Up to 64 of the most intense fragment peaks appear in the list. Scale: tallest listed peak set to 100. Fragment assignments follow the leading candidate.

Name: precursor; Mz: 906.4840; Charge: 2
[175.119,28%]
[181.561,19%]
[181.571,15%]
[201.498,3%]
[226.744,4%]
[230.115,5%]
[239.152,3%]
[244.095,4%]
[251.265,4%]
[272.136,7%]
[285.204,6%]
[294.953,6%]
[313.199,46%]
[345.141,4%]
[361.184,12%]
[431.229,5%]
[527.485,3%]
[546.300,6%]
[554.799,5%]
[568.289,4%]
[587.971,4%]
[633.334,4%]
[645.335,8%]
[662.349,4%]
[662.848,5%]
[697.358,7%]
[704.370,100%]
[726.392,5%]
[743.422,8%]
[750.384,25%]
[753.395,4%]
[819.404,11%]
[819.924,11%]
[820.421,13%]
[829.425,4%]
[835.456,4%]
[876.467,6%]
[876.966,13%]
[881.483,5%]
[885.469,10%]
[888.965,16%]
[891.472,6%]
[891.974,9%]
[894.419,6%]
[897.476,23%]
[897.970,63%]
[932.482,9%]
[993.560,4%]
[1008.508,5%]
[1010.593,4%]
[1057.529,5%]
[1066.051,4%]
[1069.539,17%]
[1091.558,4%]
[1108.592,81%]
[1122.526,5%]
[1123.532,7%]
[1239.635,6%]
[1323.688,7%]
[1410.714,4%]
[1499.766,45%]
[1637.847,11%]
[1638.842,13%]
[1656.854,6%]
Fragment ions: y7 (704.370) | b9 (1108.592) | precursor-NH3²⁺ (897.970) | b3 (313.199) | y13 (1499.766) | y1 (175.119) | y13²⁺ (750.384) | precursor-H2O²⁺ (897.476) | y10 (1069.539) | y14-NH3²⁺+i (820.421) | y14-NH3 (1638.842) | b15 (1637.847) | y8 (819.404) | y14-NH3²⁺ (819.924) | y9 (932.482) | b6 (743.422) | b12 (1323.688) | y2-NH3 (272.136) | a3 (285.204) | y5 (546.300) | y11 (1239.635) | b12²⁺+i (662.848) | int. PYK[Acetyl] (431.229) | b9²⁺ (554.799) | b6-NH3 (726.392) | b14-H2O²⁺ (753.395) | b12²⁺ (662.349) | b13 (1410.714) | b8 (993.560) | int. PYK[Acetyl]H (568.289) | b9-NH3 (1091.558) | y6 (633.334)
Ranked matches: {"GVRPYK[Acetyl]HIDASGSINR": "99%"}
Modified residues: acetylation on K6; Explained intensity: 73%; Bond coverage: 11 of 15; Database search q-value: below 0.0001; Neutral mass: 1810.953 Da

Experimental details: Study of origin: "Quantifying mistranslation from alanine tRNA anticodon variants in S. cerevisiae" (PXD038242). Taxon: Saccharomyces cerevisiae. Proteolytic enzyme: trypsin. These are HCD spectra acquired on Orbitrap Eclipse.